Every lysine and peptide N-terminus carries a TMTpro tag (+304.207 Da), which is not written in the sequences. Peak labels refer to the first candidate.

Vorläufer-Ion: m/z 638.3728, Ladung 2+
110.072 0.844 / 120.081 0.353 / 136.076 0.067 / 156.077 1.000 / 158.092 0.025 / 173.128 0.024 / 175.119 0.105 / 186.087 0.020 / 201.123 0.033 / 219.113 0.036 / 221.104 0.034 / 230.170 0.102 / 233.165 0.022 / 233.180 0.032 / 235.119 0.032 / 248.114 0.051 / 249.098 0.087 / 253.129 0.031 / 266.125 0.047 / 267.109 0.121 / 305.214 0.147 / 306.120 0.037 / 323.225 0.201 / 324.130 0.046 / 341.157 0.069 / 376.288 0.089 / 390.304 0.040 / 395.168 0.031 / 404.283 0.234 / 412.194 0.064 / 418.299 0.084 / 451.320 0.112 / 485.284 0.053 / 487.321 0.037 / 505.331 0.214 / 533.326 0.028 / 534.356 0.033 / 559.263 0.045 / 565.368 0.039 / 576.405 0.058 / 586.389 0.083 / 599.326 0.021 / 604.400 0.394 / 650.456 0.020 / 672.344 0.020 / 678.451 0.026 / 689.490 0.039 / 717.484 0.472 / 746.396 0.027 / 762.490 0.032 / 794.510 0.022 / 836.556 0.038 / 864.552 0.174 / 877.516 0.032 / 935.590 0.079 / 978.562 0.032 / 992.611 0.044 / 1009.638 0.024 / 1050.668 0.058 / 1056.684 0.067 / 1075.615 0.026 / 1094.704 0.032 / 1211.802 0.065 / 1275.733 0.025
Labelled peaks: y1 +H 156.077; y3 +GQ 341.157; y4 +A 412.194; y5 +F 559.263; y6 +L 672.344; b1 +V 404.283; b2 +T 505.331; b3 +V 604.400; b4 +L 717.484; b5 +F 864.552; b6 +A 935.590; b7 +G 992.611; y2-H2O 266.125; y2-NH3 267.109; y3-NH3 324.130; y4-NH3 395.168; b2-H2O 487.321; b3-H2O 586.389; a1 376.288; a3 576.405; a4 689.490; a5 836.556; parent 1275.733; int. GQ-CO 158.092; int. TV-CO 173.128; int. GQ 186.087; int. TV 201.123; int. FA 219.113; imm(H) 110.072; imm(F) 120.081; cleaved tag 305.214
Ranking:
#1 VTVLFAGQH, probability 0.99
Modified residues: only the fixed ones | Formula: C53[13C]7H95N13[15N]2O15 | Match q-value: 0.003 | Peptide ends: one end was not made by the enzyme | Residues whose order the peaks leave open: none

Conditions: This one is from Homo sapiens. The peptides come from proteins digested with trypsin. MS/MS acquired on Q Exactive HF-X. Charge deconvolution was applied to those fragments whose charge was readable.